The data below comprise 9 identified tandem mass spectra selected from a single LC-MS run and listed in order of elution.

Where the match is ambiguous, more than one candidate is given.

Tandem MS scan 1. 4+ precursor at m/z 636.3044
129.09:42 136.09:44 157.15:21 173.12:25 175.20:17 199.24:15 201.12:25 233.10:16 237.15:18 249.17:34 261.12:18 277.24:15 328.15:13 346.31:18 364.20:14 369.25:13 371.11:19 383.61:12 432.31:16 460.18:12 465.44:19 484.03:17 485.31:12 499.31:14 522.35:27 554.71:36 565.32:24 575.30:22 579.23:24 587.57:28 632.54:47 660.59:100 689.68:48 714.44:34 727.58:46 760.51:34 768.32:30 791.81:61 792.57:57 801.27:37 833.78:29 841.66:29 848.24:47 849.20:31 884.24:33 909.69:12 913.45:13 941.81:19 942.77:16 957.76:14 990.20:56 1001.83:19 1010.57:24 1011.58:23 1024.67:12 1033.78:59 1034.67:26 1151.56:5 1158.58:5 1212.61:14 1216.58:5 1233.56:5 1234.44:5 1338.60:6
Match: VTYLSPDAIEDTESQKAM[+15.9949]DKER 99%
PTMs: oxidation on M18
Mass error: -0.8 ppm
Protein: Secretion-regulating guanine nucleotide exchange factor (SERGEF, Q9UGK8)
Position in protein: 414-435
Taxon: Homo sapiens
Residues whose order the peaks leave open: V1-T2, T12-E13, S14-D19, K20-E21
Peaks accounted for:
175.20	y_1
432.31	y_3
554.71	y_9(2+)
1338.60	y_11
727.58	y_12(2+)
485.31	y_12(3+)
791.81	y_13(2+)
848.24	y_14(2+)
884.24	y_15(2+)
941.81	y_16(2+)
990.20	y_17(2+)
660.59	y_17(3+)
1033.78	y_18(2+)
689.68	y_18(3+)
201.12	b_2
364.20	b_3
157.15	y_1-H2O
1024.67	y_18-H2O(2+)
346.31	b_3-H2O
173.12	a_2
136.09	imm(Y)

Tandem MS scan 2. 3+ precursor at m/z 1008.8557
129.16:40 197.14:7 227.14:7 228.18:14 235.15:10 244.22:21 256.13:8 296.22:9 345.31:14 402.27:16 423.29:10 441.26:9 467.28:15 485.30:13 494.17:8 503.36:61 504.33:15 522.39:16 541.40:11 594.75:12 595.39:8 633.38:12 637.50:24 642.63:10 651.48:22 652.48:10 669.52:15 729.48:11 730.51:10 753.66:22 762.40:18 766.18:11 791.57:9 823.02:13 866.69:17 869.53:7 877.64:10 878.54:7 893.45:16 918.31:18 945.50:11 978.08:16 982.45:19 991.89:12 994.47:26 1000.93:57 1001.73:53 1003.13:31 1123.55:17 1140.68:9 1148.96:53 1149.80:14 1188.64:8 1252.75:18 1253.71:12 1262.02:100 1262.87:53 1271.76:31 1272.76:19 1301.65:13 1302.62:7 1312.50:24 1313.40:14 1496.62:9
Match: SSVKTPEPVVPTAPEPHPTTSTDQPVTPK 90%
PTMs: none
Mass error: +0.0 ppm
Protein: Mediator of DNA damage checkpoint protein 1 (MDC1, Q14676)
Position in protein: 1604-1632
Taxon: Homo sapiens
Residues whose order the peaks leave open: S1-K4, P6-E7, P8-V10, P11-A13, P14-E15, P16-H17, P18-D23, P25-V26, P28-K29
Peaks accounted for:
244.22	y_2
345.31	y_3
541.40	y_5
669.52	y_6
1271.76	y_12
753.66	y_14(2+)
866.69	y_16(2+)
1000.93	y_19(2+)
1148.96	y_22(2+)
1262.02	y_24(2+)
1312.50	y_25(2+)
402.27	b_4
503.36	b_5
729.48	b_7
877.64	b_17(2+)
129.16	y_1-H2O
227.14	y_2-NH3
1252.75	y_24-H2O(2+)
256.13	b_3-H2O
485.30	b_5-H2O
651.48	y_6-H2O or b_19(3+)
1003.13	precursor-H2O(3+)
504.33	b_5 M+1
1272.76	y_12 M+1

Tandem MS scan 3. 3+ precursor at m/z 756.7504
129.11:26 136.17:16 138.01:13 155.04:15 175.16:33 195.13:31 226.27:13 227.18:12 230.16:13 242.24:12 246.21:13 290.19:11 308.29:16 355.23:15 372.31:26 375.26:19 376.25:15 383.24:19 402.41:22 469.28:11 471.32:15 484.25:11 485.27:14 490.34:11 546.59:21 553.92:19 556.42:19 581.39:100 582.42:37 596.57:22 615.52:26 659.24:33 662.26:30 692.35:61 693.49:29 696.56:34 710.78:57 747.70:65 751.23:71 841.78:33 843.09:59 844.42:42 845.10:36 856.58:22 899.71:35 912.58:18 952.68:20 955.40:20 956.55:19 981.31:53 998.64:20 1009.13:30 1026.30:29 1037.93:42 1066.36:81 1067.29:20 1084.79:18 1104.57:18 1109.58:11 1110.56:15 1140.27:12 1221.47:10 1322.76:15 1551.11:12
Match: HGLYLPTRVTAIHIDPATHR 99%
PTMs: none
Mass error: +0.3 ppm
Protein: Fatty acid synthase (FASN, P49327)
Position in protein: 1044-1063
Taxon: Homo sapiens
Residues whose order the peaks leave open: P6-I12, H13-I14, A17-H19
Peaks accounted for:
175.16	y_1
484.25	y_4
581.39	y_5
696.56	y_6
843.09	y_15(2+)
899.71	y_16(2+)
981.31	y_17(2+)
1037.93	y_18(2+)
692.35	y_18(3+)
1066.36	y_19(2+)
195.13	b_2
308.29	b_3
471.32	b_4
1322.76	b_12
662.26	b_12(2+)
844.42	b_15(2+)
290.19	b_3-H2O
596.57	b_11-H2O(2+)
136.17	imm(Y)
582.42	y_5 M+1

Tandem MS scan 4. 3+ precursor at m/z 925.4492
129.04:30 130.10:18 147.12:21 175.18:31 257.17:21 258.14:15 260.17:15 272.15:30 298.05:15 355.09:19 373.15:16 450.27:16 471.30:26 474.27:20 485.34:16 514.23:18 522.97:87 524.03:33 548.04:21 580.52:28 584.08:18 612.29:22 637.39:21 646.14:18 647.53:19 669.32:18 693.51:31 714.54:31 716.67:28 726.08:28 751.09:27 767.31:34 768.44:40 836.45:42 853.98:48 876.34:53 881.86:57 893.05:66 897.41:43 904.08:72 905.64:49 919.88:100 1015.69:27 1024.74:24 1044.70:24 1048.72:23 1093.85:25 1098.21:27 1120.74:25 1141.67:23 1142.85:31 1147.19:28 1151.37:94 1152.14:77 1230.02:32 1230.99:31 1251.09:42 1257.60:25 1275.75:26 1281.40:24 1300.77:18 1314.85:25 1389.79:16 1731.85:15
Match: [+42.0106]-ATTGTPTADRGDAAATDDPAARFQVQK 90%
PTMs: acetylation on the N-terminus
Mass error: -0.3 ppm
Protein: Dipeptidyl peptidase 9 (DPP9, Q86TI2)
Position in protein: 2-28
Taxon: Homo sapiens
Residues whose order the peaks leave open: A1-T3, P6-A13, A14-T16, P19-A20, A21-Q26
Peaks accounted for:
147.12	y_1
876.34	y_7
1044.70	y_9
522.97	y_9(2+)
580.52	y_10(2+)
1151.37	y_22(2+)
1230.02	y_24(2+)
373.15	b_4
474.27	b_5
1257.60	b_13
751.09	b_16(2+)
1314.85	b_26(2+)
129.04	y_1-H2O
257.17	y_2-H2O
485.34	y_4-NH3
1141.67	y_10-H2O
298.05	b_3-H2O
355.09	b_4-H2O
905.64	b_19-H2O(2+)
919.88	precursor-H2O(3+)

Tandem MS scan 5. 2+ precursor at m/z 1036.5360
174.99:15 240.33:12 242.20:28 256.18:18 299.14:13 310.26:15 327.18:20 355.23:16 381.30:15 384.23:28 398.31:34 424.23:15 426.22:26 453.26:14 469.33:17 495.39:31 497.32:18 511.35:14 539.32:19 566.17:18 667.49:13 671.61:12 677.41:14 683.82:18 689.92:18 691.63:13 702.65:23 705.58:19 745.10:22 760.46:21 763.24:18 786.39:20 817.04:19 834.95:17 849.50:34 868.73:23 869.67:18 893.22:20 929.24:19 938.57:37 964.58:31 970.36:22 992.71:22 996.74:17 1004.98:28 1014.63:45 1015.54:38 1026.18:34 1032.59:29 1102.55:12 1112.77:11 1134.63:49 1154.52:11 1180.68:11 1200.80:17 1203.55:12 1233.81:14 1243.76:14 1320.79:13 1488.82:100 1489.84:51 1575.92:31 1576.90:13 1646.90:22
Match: VAALAASPASVAVDSGSELNSR 99%
PTMs: none
Mass error: +1.4 ppm
Protein: T-box transcription factor TBX3 (TBX3, O15119)
Position in protein: 674-695
Taxon: Homo sapiens
Residues whose order the peaks leave open: V1-A3, P8-A9, A12-V13, S15-G16, S17-R22
Peaks accounted for:
705.58	y_6
849.50	y_8
964.58	y_9
1134.63	y_11
1233.81	y_12
1320.79	y_13
1488.82	y_15
745.10	y_15(2+)
1575.92	y_16
1646.90	y_17
242.20	b_3
355.23	b_4
426.22	b_5
497.32	b_6
938.57	b_11
398.31	a_5
469.33	a_6
1489.84	y_15 M+1
1576.90	y_16 M+1

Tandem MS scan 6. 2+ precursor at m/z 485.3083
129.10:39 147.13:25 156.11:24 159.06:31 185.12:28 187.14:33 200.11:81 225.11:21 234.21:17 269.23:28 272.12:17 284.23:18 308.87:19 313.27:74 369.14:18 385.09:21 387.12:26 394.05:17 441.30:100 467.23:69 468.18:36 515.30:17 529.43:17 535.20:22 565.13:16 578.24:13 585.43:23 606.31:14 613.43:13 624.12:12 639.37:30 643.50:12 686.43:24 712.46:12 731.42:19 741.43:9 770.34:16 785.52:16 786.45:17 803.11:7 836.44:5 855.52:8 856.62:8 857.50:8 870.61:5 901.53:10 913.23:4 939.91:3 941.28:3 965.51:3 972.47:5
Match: LAVTSLIPR 90%
PTMs: none
Mass error: +0.2 ppm
Protein: Zinc finger MYM-type protein 6 (ZMYM6, O95789)
Position in protein: 1308-1316
Taxon: Homo sapiens
Residues whose order the peaks leave open: L1-A2, T4-I7, P8-R9
Peaks accounted for:
272.12	y_2
686.43	y_6
785.52	y_7
185.12	b_2
284.23	b_3
385.09	y_3 or b_4
585.43	y_5 or b_6

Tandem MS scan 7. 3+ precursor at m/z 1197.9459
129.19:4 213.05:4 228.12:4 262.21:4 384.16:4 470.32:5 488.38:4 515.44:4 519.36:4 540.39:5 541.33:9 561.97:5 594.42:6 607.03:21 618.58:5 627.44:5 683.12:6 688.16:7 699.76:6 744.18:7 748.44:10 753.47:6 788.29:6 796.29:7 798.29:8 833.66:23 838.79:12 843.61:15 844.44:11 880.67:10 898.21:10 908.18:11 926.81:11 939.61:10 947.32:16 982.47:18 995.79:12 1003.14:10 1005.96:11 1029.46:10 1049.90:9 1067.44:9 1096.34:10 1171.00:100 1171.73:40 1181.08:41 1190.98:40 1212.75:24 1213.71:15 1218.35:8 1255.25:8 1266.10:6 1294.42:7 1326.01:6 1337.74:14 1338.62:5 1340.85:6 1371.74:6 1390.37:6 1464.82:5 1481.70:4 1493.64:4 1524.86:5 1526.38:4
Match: LEEERHNLITEMVALNPDFKPPADYKPPATR 90%
PTMs: none
Mass error: -0.9 ppm
Protein: Splicing factor 1 (SF1, Q15637)
Position in protein: 105-135
Taxon: Homo sapiens
Residues whose order the peaks leave open: L1-N7, L8-M12, V13-A14, L15-P17, F19-K20, P21-A23, D24-K26, P27-R31
Peaks accounted for:
541.33	y_5
947.32	y_8
1212.75	y_11
607.03	y_11(2+)
744.18	y_13(2+)
699.76	y_19(3+)
908.18	b_7
748.44	b_12(2+)
833.66	b_14(2+)
995.79	b_17(2+)
1190.98	b_20(2+)
1526.38	b_26(2+)
1371.74	b_24-H2O(2+)
1213.71	y_11 M+1

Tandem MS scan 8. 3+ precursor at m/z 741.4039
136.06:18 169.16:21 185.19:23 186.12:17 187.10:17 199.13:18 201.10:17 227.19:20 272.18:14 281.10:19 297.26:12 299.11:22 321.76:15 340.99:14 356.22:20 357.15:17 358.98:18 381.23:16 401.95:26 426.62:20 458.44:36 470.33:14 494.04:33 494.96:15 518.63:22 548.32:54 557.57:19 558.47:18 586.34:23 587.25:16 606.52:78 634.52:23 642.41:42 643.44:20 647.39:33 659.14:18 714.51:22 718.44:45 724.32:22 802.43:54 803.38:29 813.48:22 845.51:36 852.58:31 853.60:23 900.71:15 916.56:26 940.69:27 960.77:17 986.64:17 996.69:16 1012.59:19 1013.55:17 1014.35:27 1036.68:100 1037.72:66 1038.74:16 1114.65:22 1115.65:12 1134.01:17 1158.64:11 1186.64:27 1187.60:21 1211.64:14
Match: RDVMASAALAAEPSPLPGSLIR 90%
PTMs: none
Mass error: +0.4 ppm
Protein: 40S small subunit processome assembly factor 1 (FSAF1, Q8NDD1)
Position in protein: 60-81
Taxon: Homo sapiens
Residues whose order the peaks leave open: R1-D2, V3-A8, A11-E12, P13-S14, P15-L16, P17-R22
Peaks accounted for:
642.41	y_6
852.58	y_8
1036.68	y_10
272.18	b_2
802.43	b_8
401.95	b_8(2+)
458.44	b_9(2+)
986.64	b_10
494.04	b_10(2+)
1186.64	b_12
321.76	y_6(2+) or b_6-H2O(2+)
470.33	y_4-H2O or y_9(2+)
643.44	y_6 M+1
803.38	b_8 M+1
1037.72	y_10 M+1
1187.60	b_12 M+1

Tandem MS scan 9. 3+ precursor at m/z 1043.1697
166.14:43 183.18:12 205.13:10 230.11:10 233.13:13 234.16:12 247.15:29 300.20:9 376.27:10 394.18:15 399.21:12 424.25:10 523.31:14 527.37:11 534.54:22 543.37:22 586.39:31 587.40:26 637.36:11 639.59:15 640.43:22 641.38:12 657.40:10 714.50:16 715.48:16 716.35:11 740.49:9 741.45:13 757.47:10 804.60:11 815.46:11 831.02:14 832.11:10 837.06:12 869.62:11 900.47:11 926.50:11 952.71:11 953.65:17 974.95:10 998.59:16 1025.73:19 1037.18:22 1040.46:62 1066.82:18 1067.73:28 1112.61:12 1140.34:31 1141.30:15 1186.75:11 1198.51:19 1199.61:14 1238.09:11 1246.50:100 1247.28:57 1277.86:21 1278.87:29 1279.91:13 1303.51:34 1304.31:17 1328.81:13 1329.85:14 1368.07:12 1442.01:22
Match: VM[+15.9949]FENPDFQVDEESEEFRLLNPLVSK 90%
PTMs: oxidation on M2
Mass error: +0.5 ppm
Protein: Nucleolar protein 10 (NOL10, Q9BSC4)
Position in protein: 487-512
Taxon: Homo sapiens
Residues whose order the peaks leave open: V1-M2, P6-D7, Q9-E12, E13-E16, F17-L20, P22-K26
Peaks accounted for:
543.37	y_5
657.40	y_6
1186.75	y_10
831.02	y_14(2+)
1066.82	y_18(2+)
1140.34	y_19(2+)
1246.50	y_21(2+)
1303.51	y_22(2+)
1368.07	y_23(2+)
247.15	b_2
394.18	b_3
523.31	b_4
637.36	b_5
640.43	y_6-NH3
376.27	b_3-H2O
1037.18	precursor-H2O(3+)
641.38	y_6-NH3 M+1

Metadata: The sample was sourced from Homo sapiens. The study asks which proteins associate with the CTP synthetase CTPS1. GFP-tagged CTPS1 or GFP alone was stably expressed in CTPS1-knockout HEK293T cells and pulled down with anti-GFP beads for interactor identification by LC-MS/MS, with four independent samples per bait. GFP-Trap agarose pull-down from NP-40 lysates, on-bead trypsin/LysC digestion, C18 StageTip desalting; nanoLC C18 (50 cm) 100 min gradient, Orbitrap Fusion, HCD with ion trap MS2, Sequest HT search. Digested with trypsin. Spectra were acquired by HCD fragmentation; the instrument was Orbitrap Fusion. MS2 resolution: low (0.5 m/z tolerance).